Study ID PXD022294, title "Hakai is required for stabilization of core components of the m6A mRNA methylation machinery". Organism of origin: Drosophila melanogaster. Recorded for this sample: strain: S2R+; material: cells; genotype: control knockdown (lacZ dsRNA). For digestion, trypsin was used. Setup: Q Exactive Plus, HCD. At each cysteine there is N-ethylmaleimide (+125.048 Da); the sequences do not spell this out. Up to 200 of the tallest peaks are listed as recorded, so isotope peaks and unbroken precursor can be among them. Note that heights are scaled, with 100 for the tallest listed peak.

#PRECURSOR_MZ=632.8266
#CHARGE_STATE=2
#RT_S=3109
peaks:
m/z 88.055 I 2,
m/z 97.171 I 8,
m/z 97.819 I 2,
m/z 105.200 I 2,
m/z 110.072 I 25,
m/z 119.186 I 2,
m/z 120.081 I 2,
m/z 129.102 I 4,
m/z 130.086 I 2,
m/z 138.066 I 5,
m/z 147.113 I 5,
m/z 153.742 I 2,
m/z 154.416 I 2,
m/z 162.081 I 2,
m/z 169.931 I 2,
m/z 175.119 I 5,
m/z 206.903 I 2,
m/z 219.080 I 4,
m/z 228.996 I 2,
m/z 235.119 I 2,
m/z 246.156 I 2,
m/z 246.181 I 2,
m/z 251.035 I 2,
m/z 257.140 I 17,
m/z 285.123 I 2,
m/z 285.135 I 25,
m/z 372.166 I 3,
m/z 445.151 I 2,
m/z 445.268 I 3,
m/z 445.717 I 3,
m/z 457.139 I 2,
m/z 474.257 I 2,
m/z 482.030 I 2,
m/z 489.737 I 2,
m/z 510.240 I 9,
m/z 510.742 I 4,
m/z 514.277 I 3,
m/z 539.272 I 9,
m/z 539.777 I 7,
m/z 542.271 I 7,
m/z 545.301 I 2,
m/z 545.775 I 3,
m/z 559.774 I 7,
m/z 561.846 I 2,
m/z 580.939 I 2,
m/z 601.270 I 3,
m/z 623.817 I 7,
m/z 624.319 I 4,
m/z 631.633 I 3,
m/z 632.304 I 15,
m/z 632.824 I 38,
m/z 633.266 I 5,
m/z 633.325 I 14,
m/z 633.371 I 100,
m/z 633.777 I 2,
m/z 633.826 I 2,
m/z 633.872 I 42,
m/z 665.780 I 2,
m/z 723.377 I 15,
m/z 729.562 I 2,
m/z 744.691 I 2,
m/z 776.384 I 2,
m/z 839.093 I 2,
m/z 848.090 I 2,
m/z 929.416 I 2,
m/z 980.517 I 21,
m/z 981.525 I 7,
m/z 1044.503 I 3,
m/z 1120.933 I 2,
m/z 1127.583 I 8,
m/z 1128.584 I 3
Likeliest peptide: HFSGIPHNEVK
Confidence: very strong
Formula: C57H85N17O16
Calculated monoisotopic mass: 1263.6360 Da
Precursor error: +2.1 ppm
Intensity explained: 47%
Bond coverage: 8 of 10
Source protein: RE02581p (Nrd1, Q5U158)
Location: 322-332
Organism: Drosophila melanogaster
Measured neutral mass: 1263.639 Da
Order not shown by the fragments: G4-I5, P6-H7
Ions assigned: 110.072: immonium H, 120.081: immonium F, 129.102: y1-H2O, 130.086: y1-NH3, 147.113: y1, 235.119: internal PH, 246.181: y2, 257.140: a2, 285.135: b2, 372.166: b3, 445.717: b8^2, 510.240: b9^2, 510.742: b9^2 iso1, 514.277: a5, 542.271: b5, 559.774: b10^2, 623.817: p-H2O^2, 624.319: p-H2O^2 iso1, 632.824: p^2, 633.325: p^2 iso1, 633.826: p^2 iso2, 723.377: y6, 776.384: b7, 980.517: y9, 981.525: y9 iso1, 1127.583: y10, 1128.584: y10 iso1